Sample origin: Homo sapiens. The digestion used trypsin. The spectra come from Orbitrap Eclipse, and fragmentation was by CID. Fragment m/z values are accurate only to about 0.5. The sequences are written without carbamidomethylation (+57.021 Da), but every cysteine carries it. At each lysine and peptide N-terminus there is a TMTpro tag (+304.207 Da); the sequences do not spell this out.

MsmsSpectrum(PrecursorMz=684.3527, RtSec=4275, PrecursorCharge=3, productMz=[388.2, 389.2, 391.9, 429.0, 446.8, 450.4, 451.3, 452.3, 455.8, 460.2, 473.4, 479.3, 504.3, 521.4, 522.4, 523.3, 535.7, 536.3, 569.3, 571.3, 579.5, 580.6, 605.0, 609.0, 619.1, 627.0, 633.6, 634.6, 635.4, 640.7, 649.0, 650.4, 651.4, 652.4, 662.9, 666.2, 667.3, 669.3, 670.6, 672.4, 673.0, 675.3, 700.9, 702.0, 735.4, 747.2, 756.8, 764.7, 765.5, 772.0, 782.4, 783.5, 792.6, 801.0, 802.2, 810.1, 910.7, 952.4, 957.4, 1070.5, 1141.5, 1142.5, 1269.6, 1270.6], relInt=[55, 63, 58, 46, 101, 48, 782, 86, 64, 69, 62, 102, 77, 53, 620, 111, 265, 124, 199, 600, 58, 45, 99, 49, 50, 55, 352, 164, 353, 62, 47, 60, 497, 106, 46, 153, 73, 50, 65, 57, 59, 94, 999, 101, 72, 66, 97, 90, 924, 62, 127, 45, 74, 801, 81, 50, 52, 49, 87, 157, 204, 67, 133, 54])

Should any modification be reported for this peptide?
Yes; oxidation on M2.

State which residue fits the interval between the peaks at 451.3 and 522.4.
The spacing of 71.1 matches alanine (A), whose residue mass is 71.0.

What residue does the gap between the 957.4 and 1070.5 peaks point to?
The step is 113.1; leucine or isoleucine (L/I) has residue mass 113.1 and matches it.

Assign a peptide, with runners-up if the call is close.
EM[Oxidation]DNFLAQMEAK
Match confidence: 0.99
Runners-up: -

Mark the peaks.
451.3 y(1); 452.3 y(1) M+1; 455.8 y(5)^2+; 479.3 b(5)^2+; 504.3 y(2)-18; 522.4 y(2); 523.3 y(2) M+1; 535.7 b(6)^2+; 571.3 b(7)^2+; 635.4 b(8)^2+; 651.4 y(3); 652.4 y(3) M+1; 700.9 b(9)^2+; 756.8 b(10)-18^2+ or b(10)-17^2+; 765.5 b(10)^2+; 782.4 y(4); 783.5 y(4) M+1; 801.0 b(11)^2+; 957.4 b(5); 1070.5 b(6); 1141.5 b(7); 1142.5 b(7) M+1; 1269.6 b(8); 1270.6 b(8) M+1